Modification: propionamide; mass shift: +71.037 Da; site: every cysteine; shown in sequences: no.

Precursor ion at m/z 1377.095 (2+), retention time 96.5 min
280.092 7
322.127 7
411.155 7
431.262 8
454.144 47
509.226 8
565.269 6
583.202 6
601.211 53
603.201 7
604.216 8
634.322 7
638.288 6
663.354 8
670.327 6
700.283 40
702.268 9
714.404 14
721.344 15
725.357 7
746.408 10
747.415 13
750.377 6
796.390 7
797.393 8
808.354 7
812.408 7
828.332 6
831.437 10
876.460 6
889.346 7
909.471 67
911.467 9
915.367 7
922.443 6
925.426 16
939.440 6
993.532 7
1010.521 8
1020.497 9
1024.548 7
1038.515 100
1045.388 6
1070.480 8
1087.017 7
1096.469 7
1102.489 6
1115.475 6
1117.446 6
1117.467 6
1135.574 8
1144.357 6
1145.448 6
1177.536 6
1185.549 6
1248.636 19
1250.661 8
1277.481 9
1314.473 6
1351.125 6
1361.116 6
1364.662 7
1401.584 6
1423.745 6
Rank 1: FVAISDLYEPIDDGCESQVFCSC
Reliability: 99%
Modified residues: only the fixed ones | Formula: C119H177N27O42S3 | Intensity explained: 52% | Cleavages seen: 12 of 22 | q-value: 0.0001 | Organism: Homo sapiens | Observed mass: 2752.175 Da
Peak assignments: 280.092 y(2) | 454.144 y(3) | 601.211 y(4) | 700.283 y(5) | 828.332 y(6) | 915.367 y(7) | 431.262 b(4) | 746.408 b(7) | 909.471 b(8) | 1038.515 b(9) | 1135.574 b(10) | 1248.636 b(11) | 583.202 y(4)-H2O | 1020.497 b(9)-H2O | 1010.521 a(9)

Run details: In terms of species, the sample is from Homo sapiens. The protein sample was treated with trypsin for digestion. Spectra from timsTOF Pro.